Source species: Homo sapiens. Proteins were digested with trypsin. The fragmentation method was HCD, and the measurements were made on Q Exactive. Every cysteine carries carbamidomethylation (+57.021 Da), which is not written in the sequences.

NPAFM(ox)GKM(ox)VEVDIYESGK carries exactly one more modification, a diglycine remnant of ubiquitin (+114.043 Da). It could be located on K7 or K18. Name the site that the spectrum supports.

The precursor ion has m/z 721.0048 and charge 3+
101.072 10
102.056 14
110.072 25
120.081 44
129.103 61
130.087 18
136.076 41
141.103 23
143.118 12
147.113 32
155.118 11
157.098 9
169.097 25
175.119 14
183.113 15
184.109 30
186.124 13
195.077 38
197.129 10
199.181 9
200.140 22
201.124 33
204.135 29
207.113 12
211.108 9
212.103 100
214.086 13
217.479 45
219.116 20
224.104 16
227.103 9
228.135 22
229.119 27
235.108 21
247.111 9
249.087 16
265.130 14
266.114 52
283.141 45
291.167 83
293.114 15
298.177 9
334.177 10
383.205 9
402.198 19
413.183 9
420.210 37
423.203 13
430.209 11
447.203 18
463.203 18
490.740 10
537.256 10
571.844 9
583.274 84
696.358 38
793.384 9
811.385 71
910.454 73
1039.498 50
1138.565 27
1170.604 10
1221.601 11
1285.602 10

The site turns out to be K7: NPAFM(ox)GK(gg)M(ox)VEVDIYESGK. A fit to y3 at 291.167, y5 at 583.274 and y8 at 910.454 is obtained with K7 and not with K18.

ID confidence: 0.99
Ion assignments:
- y1, 147.113
- y2, 204.135
- y3, 291.167
- y4, 420.210
- y5, 583.274
- y6, 696.358
- y7, 811.385
- y8, 910.454
- y9, 1039.498
- y10, 1138.565
- y11, 1285.602
- b2, 212.103
- b3, 283.141
- b4, 430.209
- y1-H2O, 129.103
- y1-NH3, 130.087
- y2-H2O, 186.124
- y4-H2O, 402.198
- y11-CH4SO, 1221.601
- b2-NH3, 195.077
- b3-H2O, 265.130
- b3-NH3, 266.114
- b4-NH3, 413.183
- a2, 184.109
- int PA-CO, 141.103
- int PA, 169.097
- int VE-CO, 201.124
- int VE-H2O, 211.108
- int M(ox)V-CO, 219.116
- int VE, 229.119
- int M(ox)V, 247.111
- int YE, 293.114
- int M(ox)GK(gg), 447.203
- int PAFM(ox), 463.203
- imm E, 102.056
- imm F, 120.081
- imm Y, 136.076